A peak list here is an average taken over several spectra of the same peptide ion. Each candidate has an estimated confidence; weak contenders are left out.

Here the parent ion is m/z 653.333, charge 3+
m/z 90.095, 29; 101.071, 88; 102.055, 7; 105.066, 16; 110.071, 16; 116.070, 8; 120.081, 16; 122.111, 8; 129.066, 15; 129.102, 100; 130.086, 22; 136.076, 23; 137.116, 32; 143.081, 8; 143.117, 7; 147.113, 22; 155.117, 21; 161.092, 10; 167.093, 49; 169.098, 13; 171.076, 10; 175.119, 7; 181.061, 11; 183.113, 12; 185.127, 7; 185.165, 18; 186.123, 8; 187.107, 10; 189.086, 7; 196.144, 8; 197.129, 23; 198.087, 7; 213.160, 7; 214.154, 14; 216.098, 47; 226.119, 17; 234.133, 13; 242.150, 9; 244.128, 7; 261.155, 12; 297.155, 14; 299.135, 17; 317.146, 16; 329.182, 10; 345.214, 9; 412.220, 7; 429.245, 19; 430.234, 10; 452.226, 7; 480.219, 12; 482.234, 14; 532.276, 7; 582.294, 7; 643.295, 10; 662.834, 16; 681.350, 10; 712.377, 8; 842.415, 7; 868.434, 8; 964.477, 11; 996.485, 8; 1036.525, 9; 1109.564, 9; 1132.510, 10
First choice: TNLQAGKLPAC[Carbamidomethyl]VEAC[Carbamidomethyl]PTK
Chance of being right: 90%
Modifications: carbamidomethylation on C11 and carbamidomethylation on C15
Molecular formula: C82H140N24O27S2
Calculated mass: 1956.9761 Da
Residues the ladder does not order: T1-N2, Q4-L8, P9-C15, P16-T17
Ions assigned: 147.113 -> y1, 345.214 -> y3, 1132.510 -> y10, 216.098 -> b2, 329.182 -> b3, 129.102 -> y1-18, 130.086 -> y1-17, 116.070 -> y2-17^2+, 198.087 -> b2-18, 101.071 -> immonium Q, 102.055 -> immonium E

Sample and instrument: The analysed material came from Escherichia coli. Acquired with HCD fragmentation.